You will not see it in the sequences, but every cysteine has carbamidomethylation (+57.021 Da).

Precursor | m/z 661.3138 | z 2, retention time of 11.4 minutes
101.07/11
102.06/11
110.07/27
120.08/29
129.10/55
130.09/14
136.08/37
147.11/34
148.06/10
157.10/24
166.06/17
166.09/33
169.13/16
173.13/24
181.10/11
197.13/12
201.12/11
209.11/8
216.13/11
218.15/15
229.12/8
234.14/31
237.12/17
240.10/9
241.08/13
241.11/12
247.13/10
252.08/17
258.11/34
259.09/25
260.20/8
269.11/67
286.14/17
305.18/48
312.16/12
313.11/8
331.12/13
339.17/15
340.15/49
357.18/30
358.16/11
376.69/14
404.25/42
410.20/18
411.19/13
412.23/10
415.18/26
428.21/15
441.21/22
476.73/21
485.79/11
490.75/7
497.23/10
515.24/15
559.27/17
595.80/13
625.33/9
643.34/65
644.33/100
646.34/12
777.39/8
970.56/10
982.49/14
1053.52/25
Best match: MHAGTTDNSFIK - 0.90
Elemental formula: C56H88N16O19S | Bond coverage: 5 of 11 | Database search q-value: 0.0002 | Protein match: 26S proteasome regulatory subunit RPN2 (RPN2, P32565) | Organism: Saccharomyces cerevisiae | Precursor neutral mass: 1320.613 Da | Peptide ends: one end was not made by the enzyme | Residues whose order the peaks leave open: G4-F10
Marked peaks: 110.07 is immonium H, 120.08 is immonium F, 129.10 is y1-H2O+, 130.09 is y1-NH3+, 147.11 is y1+, 241.11 is a2+, 260.20 is y2+, 269.11 is b2+, 313.11 is TDN-H2O internal, 331.12 is TDN internal, 595.80 is y11++, 982.49 is y9+, 1053.52 is y10+

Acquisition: Origin (species): Saccharomyces cerevisiae. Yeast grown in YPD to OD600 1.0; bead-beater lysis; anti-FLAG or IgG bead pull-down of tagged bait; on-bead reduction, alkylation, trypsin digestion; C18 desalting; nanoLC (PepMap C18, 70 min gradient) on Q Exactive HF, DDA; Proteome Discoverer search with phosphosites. Recorded for this sample: material: affinity-purified protein complexes from cell lysate; medium: YPD rich medium; time: grown to OD600 1.0; extract: anti-FLAG or IgG bead affinity purification, on-bead trypsin digest. Proteolysis was carried out with trypsin. Fragmentation: HCD; instrument: Q Exactive HF.